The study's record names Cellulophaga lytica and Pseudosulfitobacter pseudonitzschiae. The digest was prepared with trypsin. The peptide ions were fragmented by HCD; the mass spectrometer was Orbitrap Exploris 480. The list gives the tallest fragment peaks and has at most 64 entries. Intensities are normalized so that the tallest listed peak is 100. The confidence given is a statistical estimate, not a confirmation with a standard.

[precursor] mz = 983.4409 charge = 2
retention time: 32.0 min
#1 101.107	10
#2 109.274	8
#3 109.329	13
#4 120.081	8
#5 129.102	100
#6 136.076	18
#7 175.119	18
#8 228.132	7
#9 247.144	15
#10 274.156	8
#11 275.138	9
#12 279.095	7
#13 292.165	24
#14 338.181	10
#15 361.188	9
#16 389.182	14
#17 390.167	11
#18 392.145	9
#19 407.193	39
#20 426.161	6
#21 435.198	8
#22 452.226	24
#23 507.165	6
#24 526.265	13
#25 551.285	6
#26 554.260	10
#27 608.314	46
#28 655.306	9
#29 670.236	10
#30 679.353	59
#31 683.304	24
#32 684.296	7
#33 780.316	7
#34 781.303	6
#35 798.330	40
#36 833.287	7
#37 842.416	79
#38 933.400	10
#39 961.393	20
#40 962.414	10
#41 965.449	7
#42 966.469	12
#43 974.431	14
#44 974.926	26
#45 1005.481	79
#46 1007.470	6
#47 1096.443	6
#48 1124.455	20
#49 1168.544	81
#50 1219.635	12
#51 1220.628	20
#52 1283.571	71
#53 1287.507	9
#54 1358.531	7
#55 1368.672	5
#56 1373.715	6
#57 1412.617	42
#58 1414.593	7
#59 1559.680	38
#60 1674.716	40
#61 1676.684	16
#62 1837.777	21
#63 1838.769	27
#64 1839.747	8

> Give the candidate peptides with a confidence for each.
KYDFEDYYYAGVNYR
Est. probability: 99%

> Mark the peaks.
1168.54 [y9], 842.42 [y7], 1005.48 [y8], 1283.57 [y10], 679.35 [y6], 608.31 [y5], 1412.62 [y11], 798.33 [b6], 1674.72 [y13], 407.19 [b3], 1559.68 [y12], 1838.77 [y14 iso1], 974.93 [precursor-NH3++], 452.23 [y3], 683.30 [b5], 292.17 [b2], 1837.78 [y14], 961.39 [b7], 1124.46 [b8], 175.12 [y1], 136.08 [immonium Y], 974.43 [precursor-H2O++], 389.18 [b3-H2O], 526.27 [a4], 390.17 [b3-NH3], 933.40 [a7], 554.26 [b4], 101.11 [a1], 338.18 [y2], 392.15 [internal DFE], 655.31 [a5], 275.14 [b2-NH3], 435.20 [y3-NH3], 120.08 [immonium F], 274.16 [b2-H2O], 228.13 [internal AGV], 279.10 [internal YD], 780.32 [b6-H2O], 781.30 [b6-NH3]

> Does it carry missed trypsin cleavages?
1, after K1.